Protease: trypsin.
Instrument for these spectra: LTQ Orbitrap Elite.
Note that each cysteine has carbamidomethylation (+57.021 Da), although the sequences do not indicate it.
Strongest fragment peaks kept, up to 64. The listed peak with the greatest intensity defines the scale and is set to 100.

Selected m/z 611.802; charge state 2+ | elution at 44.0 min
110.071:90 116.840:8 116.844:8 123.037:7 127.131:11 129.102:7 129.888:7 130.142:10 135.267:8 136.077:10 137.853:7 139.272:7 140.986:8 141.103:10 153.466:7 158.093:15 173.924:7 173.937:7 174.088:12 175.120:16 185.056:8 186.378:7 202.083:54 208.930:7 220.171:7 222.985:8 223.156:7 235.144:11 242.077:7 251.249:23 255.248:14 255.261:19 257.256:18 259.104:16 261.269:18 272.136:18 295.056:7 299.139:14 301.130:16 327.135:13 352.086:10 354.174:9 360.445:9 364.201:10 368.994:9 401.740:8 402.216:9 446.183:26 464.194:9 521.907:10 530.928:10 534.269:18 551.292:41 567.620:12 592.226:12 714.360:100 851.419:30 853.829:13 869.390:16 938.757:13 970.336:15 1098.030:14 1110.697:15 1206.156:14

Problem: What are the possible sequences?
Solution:
* NSGIHYYVGGR	secure

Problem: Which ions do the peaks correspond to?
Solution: 110.071 imm(H); 136.077 imm(Y); 158.093 y1-NH3+; 174.088 a2+; 175.120 y1+; 185.056 b2-NH3+; 202.083 b2+; 242.077 b3-NH3+; 259.104 b3+; 272.136 y3-NH3+; 299.139 internal-YY-CO; 301.130 internal-HY; 327.135 internal-YY; 354.174 b4-H2O+; 464.194 internal-HYY; 534.269 y5-NH3+; 551.292 y5+; 714.360 y6+; 851.419 y7+

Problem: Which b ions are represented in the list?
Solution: b2 and b3.

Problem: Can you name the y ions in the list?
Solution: y1, y5, y6 and y7.